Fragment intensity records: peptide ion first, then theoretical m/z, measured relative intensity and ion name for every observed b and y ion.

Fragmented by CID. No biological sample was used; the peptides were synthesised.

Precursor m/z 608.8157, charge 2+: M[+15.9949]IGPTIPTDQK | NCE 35
261.127/18% = b2;
275.171/7% = y2;
294.653/1% = y5(2+);
318.148/16% = b3;
351.195/3% = y6(2+);
390.198/2% = y3;
450.245/3% = y8(2+);
478.756/5% = y9(2+);
491.246/1% = y4;
516.249/4% = b5;
588.299/100% = y5;
629.333/33% = b6;
701.383/7% = y6;
802.430/2% = y7;
899.483/48% = y8;
942.460/12% = b9;
956.505/64% = y9;
1069.589/2% = y10;
1070.519/3% = b10

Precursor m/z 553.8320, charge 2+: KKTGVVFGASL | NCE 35
219.134/44% = y2;
257.197/9% = b2;
257.671/5% = b5(2+);
290.171/3% = y3;
347.193/9% = y4;
358.245/4% = b3;
380.739/3% = b7(2+);
409.250/3% = b8(2+);
415.266/22% = b4;
444.769/28% = b9(2+);
488.285/100% = b10(2+);
489.785/15% = y10(2+);
494.261/54% = y5;
514.335/54% = b5;
593.329/28% = y6;
613.403/58% = b6;
692.398/8% = y7;
749.419/5% = y8;
760.472/42% = b7;
817.493/12% = b8;
850.467/12% = y9;
888.530/69% = b9;
975.562/9% = b10;
978.562/22% = y10

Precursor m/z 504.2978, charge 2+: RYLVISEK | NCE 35
147.113/9% = y1;
276.155/12% = y2;
288.174/1% = y5(2+);
320.172/3% = b2;
323.208/2% = b5(2+);
363.187/49% = y3;
366.724/4% = b6(2+);
426.247/13% = y7(2+);
431.245/15% = b7(2+);
433.256/15% = b3;
476.271/26% = y4;
532.324/46% = b4;
575.340/6% = y5;
645.408/91% = b5;
688.424/5% = y6;
732.440/48% = b6;
851.487/10% = y7;
861.483/100% = b7

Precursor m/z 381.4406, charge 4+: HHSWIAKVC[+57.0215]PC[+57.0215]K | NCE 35
147.113/1% = y1;
181.582/2% = b3(2+);
183.417/1% = b4(3+);
202.602/1% = y3(2+);
275.125/35% = b2;
282.617/1% = y4(2+);
320.512/1% = b8(3+);
325.842/9% = y8(3+);
331.164/3% = b5(2+);
332.151/2% = y5(2+);
362.157/6% = b3;
366.682/2% = b6(2+);
373.855/1% = b9(3+);
387.868/4% = y9(3+);
396.199/10% = y6(2+);
404.196/10% = y3;
406.206/4% = b10(3+);
416.879/8% = y10(3+);
431.717/93% = y7(2+);
459.550/4% = b11(3+);
462.565/1% = y11(3+);
488.259/100% = y8(2+);
548.236/13% = b4;
560.279/3% = b9(2+);
564.227/5% = y4;
581.299/10% = y9(2+);
663.295/10% = y5;
791.390/1% = y6

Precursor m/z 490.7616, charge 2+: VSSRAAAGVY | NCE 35
182.081/39% = y1;
187.108/1% = b2;
281.150/5% = y2;
338.171/7% = y3;
350.690/11% = b8(2+);
400.225/72% = b9(2+);
409.208/11% = y4;
430.241/3% = b4;
441.227/2% = y9(2+);
501.278/2% = b5;
572.315/16% = b6;
643.352/19% = b7;
700.374/32% = b8;
794.416/6% = y8;
799.442/100% = b9;
881.448/2% = y9

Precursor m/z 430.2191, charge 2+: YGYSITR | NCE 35
175.119/8% = y1;
221.092/45% = b2;
276.167/20% = y2;
320.177/13% = y5(2+);
384.155/36% = b3;
389.251/32% = y3;
471.187/9% = b4;
476.283/97% = y4;
584.271/4% = b5;
639.346/100% = y5;
685.319/2% = b6;
696.367/44% = y6

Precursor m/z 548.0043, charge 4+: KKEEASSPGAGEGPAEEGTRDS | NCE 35
221.077/5% = y2;
268.127/2% = y5(2+);
305.491/1% = b9(3+);
332.648/4% = y6(2+);
337.179/1% = b6(2+);
377.178/4% = y3;
380.695/4% = b7(2+);
397.170/4% = y7(2+);
410.198/5% = b13(3+);
442.549/18% = b14(3+);
457.733/3% = b9(2+);
466.228/23% = b15(3+);
478.226/8% = y4;
481.215/3% = y9(2+);
493.251/5% = b10(2+);
509.725/57% = y10(2+);
521.762/11% = b11(2+);
535.247/42% = y5;
552.257/8% = b17(3+);
571.264/7% = b18(3+);
586.320/11% = b5;
604.946/7% = b19(3+);
614.794/34% = b13(2+);
656.980/100% = b20(3+);
663.320/3% = b14(2+);
664.290/19% = y6;
666.787/2% = y14(2+);
695.322/53% = b21(3+);
698.839/45% = b15(2+);
715.313/1% = y15(2+);
760.384/4% = b7;
763.360/62% = b16(2+);
793.332/5% = y7;
827.881/7% = b17(2+);
856.392/1% = b18(2+)

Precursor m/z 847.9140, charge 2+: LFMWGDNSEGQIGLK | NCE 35
261.160/7% = b2;
317.218/15% = y3;
392.200/9% = b3;
430.302/13% = y4;
558.361/3% = y5;
559.278/2% = y11(2+);
578.280/13% = b4;
615.382/27% = y6;
635.301/7% = b5;
652.318/45% = y12(2+);
717.838/91% = y13(2+);
744.425/16% = y7;
750.328/8% = b6;
791.372/9% = y14(2+);
831.457/20% = y8;
864.371/3% = b7;
945.500/21% = y9;
951.403/4% = b8;
1060.527/21% = y10;
1080.446/7% = b9;
1117.548/100% = y11;
1137.467/2% = b10;
1265.526/9% = b11;
1303.628/47% = y12;
1378.610/21% = b12;
1434.668/11% = y13;
1435.631/6% = b13;
1548.715/9% = b14

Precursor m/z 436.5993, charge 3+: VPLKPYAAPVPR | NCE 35
197.128/6% = b2;
234.650/39% = y4(2+);
270.169/8% = y5(2+);
272.172/12% = y2;
349.715/2% = b6(2+);
371.240/16% = y3;
385.234/10% = b7(2+);
420.753/100% = b8(2+);
468.293/83% = y4;
469.279/27% = b9(2+);
499.793/3% = y9(2+);
518.813/2% = b10(2+);
539.330/4% = y5;
556.335/30% = y10(2+);
604.861/57% = y11(2+);
610.367/1% = y6;
698.424/1% = b6;
769.461/8% = b7;
840.498/13% = b8;
870.483/3% = y8